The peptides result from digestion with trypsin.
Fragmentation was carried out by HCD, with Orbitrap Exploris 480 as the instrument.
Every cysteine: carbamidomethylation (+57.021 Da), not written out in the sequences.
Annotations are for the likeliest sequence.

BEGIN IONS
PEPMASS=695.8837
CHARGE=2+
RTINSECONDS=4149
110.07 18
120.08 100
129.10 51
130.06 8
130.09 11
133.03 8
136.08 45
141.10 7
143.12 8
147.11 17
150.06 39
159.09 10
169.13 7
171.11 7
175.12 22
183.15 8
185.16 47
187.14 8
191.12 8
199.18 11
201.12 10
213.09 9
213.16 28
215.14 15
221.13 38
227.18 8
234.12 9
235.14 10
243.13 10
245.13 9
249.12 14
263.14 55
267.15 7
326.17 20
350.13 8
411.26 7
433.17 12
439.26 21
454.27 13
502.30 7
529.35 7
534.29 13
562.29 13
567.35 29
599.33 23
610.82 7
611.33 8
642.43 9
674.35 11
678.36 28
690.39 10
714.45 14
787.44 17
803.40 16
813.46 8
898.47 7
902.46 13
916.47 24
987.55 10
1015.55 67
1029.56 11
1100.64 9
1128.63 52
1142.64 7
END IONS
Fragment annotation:
147.11: y(1) +K
502.30: y(5)
714.45: y(7) +LV
1142.64: y(11)
249.12: b(2) +TF
129.10: y(1)-H2O
130.09: y(1)-NH3
221.13: a(2)
120.08: imm(F)
Leading candidate: TFEDAILVNALGK
Probability correct: 90%
Mass error: +1.8 ppm
Explained intensity: 22%
Bonds covered: 4 of 12
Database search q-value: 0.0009